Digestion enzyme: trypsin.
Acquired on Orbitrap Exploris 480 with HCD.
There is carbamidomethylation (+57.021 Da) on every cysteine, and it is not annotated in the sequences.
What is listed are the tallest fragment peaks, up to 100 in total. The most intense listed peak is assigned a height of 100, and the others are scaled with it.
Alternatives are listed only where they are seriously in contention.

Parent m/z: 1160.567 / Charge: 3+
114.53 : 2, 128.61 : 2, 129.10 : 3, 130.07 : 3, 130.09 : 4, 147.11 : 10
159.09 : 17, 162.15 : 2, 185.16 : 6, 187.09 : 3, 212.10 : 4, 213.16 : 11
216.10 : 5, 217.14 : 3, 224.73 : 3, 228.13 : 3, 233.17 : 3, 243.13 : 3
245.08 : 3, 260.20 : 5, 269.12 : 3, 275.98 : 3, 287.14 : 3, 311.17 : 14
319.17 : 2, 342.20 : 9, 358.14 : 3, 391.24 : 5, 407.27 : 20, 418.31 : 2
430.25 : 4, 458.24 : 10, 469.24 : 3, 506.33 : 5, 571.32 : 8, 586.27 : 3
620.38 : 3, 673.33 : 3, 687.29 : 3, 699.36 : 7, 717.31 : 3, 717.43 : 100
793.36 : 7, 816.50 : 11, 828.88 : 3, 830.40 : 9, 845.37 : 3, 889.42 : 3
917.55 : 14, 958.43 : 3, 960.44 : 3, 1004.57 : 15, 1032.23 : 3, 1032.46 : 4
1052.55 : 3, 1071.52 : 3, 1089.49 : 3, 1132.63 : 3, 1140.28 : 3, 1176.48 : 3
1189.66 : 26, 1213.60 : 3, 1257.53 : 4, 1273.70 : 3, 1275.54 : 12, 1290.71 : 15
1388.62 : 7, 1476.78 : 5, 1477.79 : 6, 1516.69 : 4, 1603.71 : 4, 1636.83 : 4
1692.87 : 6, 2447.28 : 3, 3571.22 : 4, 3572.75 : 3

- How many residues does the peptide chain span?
  32 residues long.

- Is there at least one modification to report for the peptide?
  No modification to report.

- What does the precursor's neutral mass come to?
  Using (m/z − 1.00728) × 3, the mass is 3478.679 Da.

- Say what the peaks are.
  129.10: y1-18
130.09: y1-17
147.11: y1
159.09: immonium W
185.16: a2
212.10: internal PN
213.16: b2
216.10: internal QS
243.13: internal LE
245.08: internal DE
260.20: y2
269.12: internal QSA-18
287.14: internal QSA
311.17: internal VPN
342.20: b3
407.27: y3
458.24: internal PNVF
506.33: y4
571.32: internal PNVFI
620.38: y5
699.36: b6
717.43: y6
816.50: y7
830.40: b7
917.55: y8
1004.57: y9
1032.46: b9
1089.49: b10
1132.63: y10
1189.66: y11
1257.53: b12-18
1273.70: y12-17
1275.54: b12
1290.71: y12
1388.62: b13
1476.78: y13
1477.79: y13 13C
1516.69: b14
1603.71: b15
1692.87: y15

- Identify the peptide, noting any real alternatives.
  VLELDEMSDGGEIQSALSEWTGQSTVPNVFIK - 0.99

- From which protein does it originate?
  Glutaredoxin domain-containing protein (HID58_032182, A0ABQ8BVP0, Brassica napus), residues 65 to 96; the same sequence is also encoded elsewhere (other genes: 4).